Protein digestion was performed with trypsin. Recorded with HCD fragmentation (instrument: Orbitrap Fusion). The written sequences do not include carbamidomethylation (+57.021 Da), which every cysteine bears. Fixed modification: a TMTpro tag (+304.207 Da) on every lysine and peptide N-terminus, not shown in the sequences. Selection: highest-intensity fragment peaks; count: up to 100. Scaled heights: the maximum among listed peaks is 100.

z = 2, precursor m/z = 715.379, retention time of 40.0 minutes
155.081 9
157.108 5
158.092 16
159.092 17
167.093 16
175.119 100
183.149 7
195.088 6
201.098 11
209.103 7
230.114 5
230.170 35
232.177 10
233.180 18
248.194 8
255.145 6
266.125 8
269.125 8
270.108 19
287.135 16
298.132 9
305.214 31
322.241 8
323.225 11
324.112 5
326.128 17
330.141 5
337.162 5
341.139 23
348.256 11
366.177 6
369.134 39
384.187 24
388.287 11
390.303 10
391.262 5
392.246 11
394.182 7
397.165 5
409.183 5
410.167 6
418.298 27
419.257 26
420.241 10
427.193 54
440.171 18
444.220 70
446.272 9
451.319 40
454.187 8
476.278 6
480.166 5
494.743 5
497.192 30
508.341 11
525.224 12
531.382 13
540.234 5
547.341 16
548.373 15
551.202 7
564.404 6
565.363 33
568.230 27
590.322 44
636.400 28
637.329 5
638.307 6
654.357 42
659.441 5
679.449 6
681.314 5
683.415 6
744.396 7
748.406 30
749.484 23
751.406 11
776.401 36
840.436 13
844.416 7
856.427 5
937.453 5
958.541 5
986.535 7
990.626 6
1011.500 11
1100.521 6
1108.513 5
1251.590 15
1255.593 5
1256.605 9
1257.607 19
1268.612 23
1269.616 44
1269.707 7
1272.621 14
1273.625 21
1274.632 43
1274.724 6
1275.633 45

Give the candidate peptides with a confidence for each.
NGNWPIPGDR - firm, 99%

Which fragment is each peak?
157.108  y1-18
158.092  y1-17
159.092  imm W
175.119  y1
270.108  PGD internal
305.214  intact tag
330.141  y3-17
391.262  a1
419.257  b1
427.193  y4-17
444.220  y4
476.278  b2
590.322  b3
637.329  y6-17
654.357  y6
748.406  a4
776.401  b4
840.436  y7
856.427  b5-17
937.453  y8-17
958.541  a6
986.535  b6
1011.500  y9

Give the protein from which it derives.
Renin receptor (Atp6ap2, Q6AXS4), residues 33 to 42.

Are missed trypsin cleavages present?
None were missed.

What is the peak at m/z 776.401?
That peak, m/z 776.401, is b4: the first 4 residues (NGNW), charge 1+.

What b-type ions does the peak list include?
b1, b2, b3, b4 and b6.